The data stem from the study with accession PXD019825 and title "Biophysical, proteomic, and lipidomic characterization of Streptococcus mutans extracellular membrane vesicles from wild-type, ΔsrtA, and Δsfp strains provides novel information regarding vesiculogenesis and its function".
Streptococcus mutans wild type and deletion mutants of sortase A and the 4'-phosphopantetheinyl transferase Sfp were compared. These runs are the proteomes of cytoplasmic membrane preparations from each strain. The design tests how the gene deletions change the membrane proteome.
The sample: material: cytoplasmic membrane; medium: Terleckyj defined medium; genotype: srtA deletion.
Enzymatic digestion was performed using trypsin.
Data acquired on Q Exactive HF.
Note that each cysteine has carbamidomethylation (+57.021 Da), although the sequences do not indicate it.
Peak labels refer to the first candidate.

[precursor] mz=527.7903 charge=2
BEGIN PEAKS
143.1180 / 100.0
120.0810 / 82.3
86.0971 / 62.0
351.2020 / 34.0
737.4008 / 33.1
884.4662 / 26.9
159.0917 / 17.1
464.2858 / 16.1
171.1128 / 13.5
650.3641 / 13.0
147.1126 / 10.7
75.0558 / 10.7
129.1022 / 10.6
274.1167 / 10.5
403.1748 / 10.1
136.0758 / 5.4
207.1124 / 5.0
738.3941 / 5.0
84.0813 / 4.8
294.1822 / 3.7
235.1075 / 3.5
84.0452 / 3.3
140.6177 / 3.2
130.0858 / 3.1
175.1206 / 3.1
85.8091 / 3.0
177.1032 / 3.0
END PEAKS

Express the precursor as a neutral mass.
1053.566 Da; that is (m/z − 1.00728) times 2.

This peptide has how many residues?
Residues: 9.

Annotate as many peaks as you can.
y(1) (147.1126), y(2) (294.1822), y(3) (351.2020), y(4) (464.2858), y(5) (650.3641), y(6) (737.4008), y(7) (884.4662), b(2) (171.1128), y(1)-H2O (129.1022), y(1)-NH3 (130.0858), a(2) (143.1180), internal-FS-CO (207.1124), internal-FS (235.1075), internal-SW (274.1167), Imm-K-NH3 (84.0813), Imm-L/I (86.0971), Imm-F (120.0810), Imm-W (159.0917)

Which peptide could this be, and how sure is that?
GIFSWIGFK
Assignment confidence: 0.99
Alternatives: none found

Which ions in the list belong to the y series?
y1, y2, y3, y4, y5, y6 and y7.

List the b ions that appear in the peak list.
b2.

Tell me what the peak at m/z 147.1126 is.
Ion y(1) is the peak at m/z 147.1126: the last residue (K), charge 1+.